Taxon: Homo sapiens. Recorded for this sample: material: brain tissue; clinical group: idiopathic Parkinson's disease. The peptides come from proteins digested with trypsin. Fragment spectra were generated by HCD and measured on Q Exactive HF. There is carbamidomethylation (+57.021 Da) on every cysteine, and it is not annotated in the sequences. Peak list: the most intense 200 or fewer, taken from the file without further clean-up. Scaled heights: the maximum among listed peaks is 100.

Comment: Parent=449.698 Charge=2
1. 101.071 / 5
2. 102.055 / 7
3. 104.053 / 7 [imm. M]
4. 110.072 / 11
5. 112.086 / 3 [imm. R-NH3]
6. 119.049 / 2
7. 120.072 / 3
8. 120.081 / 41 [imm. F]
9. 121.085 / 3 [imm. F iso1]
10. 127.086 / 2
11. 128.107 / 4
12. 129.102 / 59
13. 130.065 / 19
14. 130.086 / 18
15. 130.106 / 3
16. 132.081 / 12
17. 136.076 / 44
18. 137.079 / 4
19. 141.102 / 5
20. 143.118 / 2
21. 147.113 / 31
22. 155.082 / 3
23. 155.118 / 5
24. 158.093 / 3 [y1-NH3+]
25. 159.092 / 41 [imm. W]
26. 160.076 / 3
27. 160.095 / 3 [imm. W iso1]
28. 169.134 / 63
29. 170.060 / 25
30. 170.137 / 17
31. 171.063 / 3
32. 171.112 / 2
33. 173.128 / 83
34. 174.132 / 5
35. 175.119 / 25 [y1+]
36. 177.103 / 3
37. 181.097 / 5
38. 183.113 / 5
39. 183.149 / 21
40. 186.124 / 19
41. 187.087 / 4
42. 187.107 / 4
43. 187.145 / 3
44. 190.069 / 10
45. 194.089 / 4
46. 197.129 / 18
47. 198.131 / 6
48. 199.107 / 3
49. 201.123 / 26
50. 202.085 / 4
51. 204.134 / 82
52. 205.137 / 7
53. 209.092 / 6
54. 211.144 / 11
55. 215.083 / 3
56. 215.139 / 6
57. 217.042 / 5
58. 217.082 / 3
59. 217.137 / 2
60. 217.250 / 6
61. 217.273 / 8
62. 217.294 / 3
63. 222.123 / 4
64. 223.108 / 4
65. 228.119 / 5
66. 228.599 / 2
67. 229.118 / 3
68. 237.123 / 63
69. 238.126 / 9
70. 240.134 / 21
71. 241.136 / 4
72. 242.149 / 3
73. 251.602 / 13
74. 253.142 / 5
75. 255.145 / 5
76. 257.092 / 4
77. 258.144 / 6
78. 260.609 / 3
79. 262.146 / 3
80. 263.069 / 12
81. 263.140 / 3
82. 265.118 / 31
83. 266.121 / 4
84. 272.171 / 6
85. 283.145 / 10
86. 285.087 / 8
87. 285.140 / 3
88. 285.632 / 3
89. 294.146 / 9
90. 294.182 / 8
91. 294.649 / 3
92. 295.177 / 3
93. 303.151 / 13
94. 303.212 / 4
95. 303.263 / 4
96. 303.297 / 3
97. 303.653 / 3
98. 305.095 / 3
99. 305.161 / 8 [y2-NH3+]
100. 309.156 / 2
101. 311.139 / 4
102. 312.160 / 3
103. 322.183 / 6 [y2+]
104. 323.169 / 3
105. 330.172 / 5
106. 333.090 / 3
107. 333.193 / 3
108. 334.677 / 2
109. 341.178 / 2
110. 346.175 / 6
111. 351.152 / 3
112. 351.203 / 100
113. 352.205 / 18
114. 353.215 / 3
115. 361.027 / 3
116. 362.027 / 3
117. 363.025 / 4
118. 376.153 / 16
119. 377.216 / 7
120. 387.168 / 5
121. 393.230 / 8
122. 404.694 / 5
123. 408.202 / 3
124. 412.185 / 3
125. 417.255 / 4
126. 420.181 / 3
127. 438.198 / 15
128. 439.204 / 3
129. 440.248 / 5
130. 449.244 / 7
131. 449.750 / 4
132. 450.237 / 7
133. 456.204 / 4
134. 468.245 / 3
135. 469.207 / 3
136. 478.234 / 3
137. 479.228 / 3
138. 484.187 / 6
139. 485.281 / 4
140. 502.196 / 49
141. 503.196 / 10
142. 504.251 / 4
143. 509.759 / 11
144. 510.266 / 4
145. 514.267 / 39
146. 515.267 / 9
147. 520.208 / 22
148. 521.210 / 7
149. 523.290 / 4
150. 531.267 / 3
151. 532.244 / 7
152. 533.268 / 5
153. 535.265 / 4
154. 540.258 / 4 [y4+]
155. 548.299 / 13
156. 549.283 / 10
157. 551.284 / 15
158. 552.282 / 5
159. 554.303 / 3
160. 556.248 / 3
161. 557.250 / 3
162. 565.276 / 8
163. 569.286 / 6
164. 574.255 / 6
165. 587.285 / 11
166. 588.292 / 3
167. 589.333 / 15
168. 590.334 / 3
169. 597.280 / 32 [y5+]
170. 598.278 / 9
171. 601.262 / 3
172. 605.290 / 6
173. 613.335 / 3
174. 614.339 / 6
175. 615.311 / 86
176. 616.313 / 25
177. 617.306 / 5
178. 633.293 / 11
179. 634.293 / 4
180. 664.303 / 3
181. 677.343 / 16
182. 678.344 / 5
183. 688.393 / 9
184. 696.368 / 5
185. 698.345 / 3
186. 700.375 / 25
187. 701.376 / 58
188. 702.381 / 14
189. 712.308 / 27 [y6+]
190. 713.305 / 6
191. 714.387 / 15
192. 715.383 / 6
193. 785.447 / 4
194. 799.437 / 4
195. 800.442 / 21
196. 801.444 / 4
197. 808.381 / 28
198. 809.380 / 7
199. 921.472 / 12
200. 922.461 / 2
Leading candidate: WDGSMFR [fairly high, 90%]
PTMs: none; Elemental formula: C40H55N11O11S; Monoisotopic mass: 897.3803 Da; Intensity explained: 9%; Protein: Leucine-rich repeat LGI family member 4 (LGI4, Q8N135); Protein positions: 437-443; Species: Homo sapiens; Precursor neutral mass: 897.381 Da; Order taken from the database: S4-M5
Likely also present: EKM[+15.9949]DLVTYFGK (3+, m/z 449.56): 147.11 -> y1+; 204.13 -> y2+; 258.14 -> b2+; 351.20 -> y3+; 514.27 -> y4+; 520.21 -> b4+; 615.31 -> y5+; 633.29 -> b5+